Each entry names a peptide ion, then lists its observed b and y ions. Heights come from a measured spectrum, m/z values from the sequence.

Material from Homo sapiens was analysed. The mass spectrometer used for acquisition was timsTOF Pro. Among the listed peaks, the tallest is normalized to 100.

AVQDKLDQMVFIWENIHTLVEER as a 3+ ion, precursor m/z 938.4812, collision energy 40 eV
299.171 | 67% [b_3]
414.198 | 47% [b_4]
433.204 | 51% [y_3]
498.777 | 72% [y_8(2+)]
515.255 | 73% [b_9(2+)]
564.790 | 70% [b_10(2+)]
620.320 | 27% [y_10(2+)]
638.324 | 82% [b_11(2+)]
645.357 | 100% [y_5]
655.377 | 95% [b_6]
694.866 | 84% [b_12(2+)]
713.360 | 87% [y_11(2+)]
746.404 | 49% [y_6]
770.404 | 70% [b_7]
843.436 | 54% [y_13(2+)]
883.463 | 28% [y_7]
892.970 | 48% [y_14(2+)]
898.463 | 58% [b_8]
996.547 | 30% [y_8]
1029.503 | 30% [b_9]
1034.520 | 72% [b_17(2+)]
1080.033 | 79% [y_17(2+)]
1110.590 | 51% [y_9]
1128.572 | 41% [b_10]
1136.575 | 68% [y_18(2+)]
1239.633 | 46% [y_10]

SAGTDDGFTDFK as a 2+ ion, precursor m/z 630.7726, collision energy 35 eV
294.181 | 100% [y_2]
510.256 | 49% [y_4]
657.324 | 12% [y_5]
714.346 | 62% [y_6]
829.373 | 83% [y_7]
944.400 | 20% [y_8]
1045.447 | 20% [y_9]
1102.469 | 100% [y_10]

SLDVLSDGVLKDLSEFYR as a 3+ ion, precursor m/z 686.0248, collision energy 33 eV
316.150 | 100% [b_3]
415.219 | 32% [b_4]
528.303 | 45% [b_5]
529.269 | 54% [y_8(2+)]
585.811 | 77% [y_9(2+)]
614.293 | 56% [y_4]
615.335 | 56% [b_6]
663.856 | 57% [y_11(2+)]
701.325 | 27% [y_5]
721.370 | 70% [y_12(2+)]
721.891 | 56% [b_14(2+)]
764.886 | 56% [y_13(2+)]
814.409 | 52% [y_6]
821.428 | 35% [y_14(2+)]
870.962 | 54% [y_15(2+)]
886.452 | 58% [b_9]
928.475 | 73% [y_16(2+)]
929.436 | 46% [y_7]
1170.615 | 38% [y_9]
1528.764 | 8% [y_13]

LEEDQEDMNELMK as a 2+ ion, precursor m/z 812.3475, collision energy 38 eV
243.134 | 74% [b_2]
372.177 | 89% [b_3]
391.237 | 100% [y_3]
520.280 | 59% [y_4]
615.262 | 68% [b_5]
634.323 | 29% [y_5]
744.305 | 81% [b_6]
765.363 | 10% [y_6]
859.332 | 79% [b_7]
880.390 | 58% [y_7]
1009.433 | 37% [y_8]
1137.491 | 54% [y_9]
1252.518 | 55% [y_10]
1381.561 | 31% [y_11]

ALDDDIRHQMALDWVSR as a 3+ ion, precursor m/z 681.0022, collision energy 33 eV
532.760 | 79% [b_9(2+)]
547.299 | 93% [y_4]
633.798 | 88% [b_11(2+)]
662.326 | 50% [y_5]
813.912 | 54% [y_13(2+)]
846.447 | 24% [y_7]
871.426 | 100% [y_14(2+)]
928.939 | 88% [y_15(2+)]
936.453 | 50% [b_8]
977.487 | 54% [y_8]
985.481 | 64% [y_16(2+)]
1105.546 | 51% [y_9]

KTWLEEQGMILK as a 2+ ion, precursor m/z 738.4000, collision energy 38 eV
260.197 | 59% [y_2]
373.281 | 85% [y_3]
416.229 | 100% [b_3]
658.356 | 74% [b_5]
818.444 | 56% [y_7]
947.487 | 42% [y_8]
972.479 | 45% [b_8]
1060.571 | 93% [y_9]
1103.519 | 34% [b_9]

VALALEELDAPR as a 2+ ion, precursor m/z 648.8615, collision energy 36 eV
284.197 | 18% [b_3]
355.234 | 100% [b_4]
458.236 | 74% [y_4]
571.320 | 46% [y_5]
700.362 | 53% [y_6]
726.403 | 50% [b_7]
829.405 | 58% [y_7]
942.489 | 54% [y_8]
1013.526 | 18% [y_9]
1126.610 | 50% [y_10]